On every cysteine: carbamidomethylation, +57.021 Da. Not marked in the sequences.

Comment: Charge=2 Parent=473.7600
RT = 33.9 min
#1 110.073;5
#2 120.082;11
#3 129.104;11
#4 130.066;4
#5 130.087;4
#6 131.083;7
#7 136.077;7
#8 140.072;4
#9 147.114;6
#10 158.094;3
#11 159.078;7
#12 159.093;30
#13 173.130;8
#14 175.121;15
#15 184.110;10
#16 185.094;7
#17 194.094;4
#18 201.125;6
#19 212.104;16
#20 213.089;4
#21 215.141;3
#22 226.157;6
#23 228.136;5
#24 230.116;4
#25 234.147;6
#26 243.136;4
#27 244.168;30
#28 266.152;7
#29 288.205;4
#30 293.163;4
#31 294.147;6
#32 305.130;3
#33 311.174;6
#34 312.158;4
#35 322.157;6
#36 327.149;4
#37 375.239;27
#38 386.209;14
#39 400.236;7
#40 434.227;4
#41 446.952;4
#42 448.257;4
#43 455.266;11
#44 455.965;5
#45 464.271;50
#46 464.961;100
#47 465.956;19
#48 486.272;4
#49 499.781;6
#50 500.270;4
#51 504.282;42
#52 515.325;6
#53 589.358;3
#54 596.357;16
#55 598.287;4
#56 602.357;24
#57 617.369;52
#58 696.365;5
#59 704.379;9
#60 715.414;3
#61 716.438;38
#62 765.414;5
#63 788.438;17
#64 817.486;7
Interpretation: QTVLESIR selected as M+1
Chance of being right: 90%
Modified residues: none; Calculated monoisotopic mass: 944.5291 Da; Matched intensity: 36%; Bonds covered: 7 of 7; Measured neutral mass: 945.505 Da (M+1 peak); Stretches of unproven order: none
Annotated peaks: 158.094 = y1-NH3 | 175.121 = y1 | 212.104 = b2-H2O | 213.089 = b2-NH3 | 230.116 = b2 | 288.205 = y2 | 311.174 = b3-H2O | 312.158 = b3-NH3 | 375.239 = y3 | 464.271 = p-H2O²⁺ | 486.272 = y4-H2O | 504.282 = y4 | 617.369 = y5 | 716.438 = y6 | 817.486 = y7

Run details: The origin of the sample is Homo sapiens. The enzyme used for digestion was trypsin. Fragmentation mode: HCD.